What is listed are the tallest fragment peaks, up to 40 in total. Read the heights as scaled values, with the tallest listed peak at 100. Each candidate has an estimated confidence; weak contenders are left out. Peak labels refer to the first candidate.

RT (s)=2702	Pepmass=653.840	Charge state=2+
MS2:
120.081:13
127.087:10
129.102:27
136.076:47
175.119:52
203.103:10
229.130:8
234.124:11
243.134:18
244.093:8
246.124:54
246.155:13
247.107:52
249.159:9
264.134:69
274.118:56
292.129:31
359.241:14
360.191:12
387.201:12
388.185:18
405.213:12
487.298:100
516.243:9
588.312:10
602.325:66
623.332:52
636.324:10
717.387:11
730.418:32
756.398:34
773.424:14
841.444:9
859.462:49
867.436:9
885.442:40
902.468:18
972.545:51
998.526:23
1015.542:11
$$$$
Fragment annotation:
175.119	y1
246.155	y2
359.241	y3
487.298	y5
602.325	y6
773.424	y7
902.468	y8
292.129	b2
405.213	b3
229.130	y2-NH3
756.398	y7-NH3
885.442	y8-NH3
998.526	y9-NH3
274.118	b2-H2O
387.201	b3-H2O
388.185	b3-NH3
516.243	b4-H2O
264.134	a2
243.134	internal IE
244.093	internal DGA
136.076	imm Y
First choice: QYIEK(+43.01)DGALAR, 90%
Modified residues: carbamylation on K5 | Theoretical neutral mass: 1305.6677 Da | Explained intensity: 60% | Backbone bonds with an ion: 8 of 10 | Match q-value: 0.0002

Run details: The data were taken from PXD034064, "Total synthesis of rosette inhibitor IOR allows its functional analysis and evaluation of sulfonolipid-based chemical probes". The proteins had been digested by trypsin.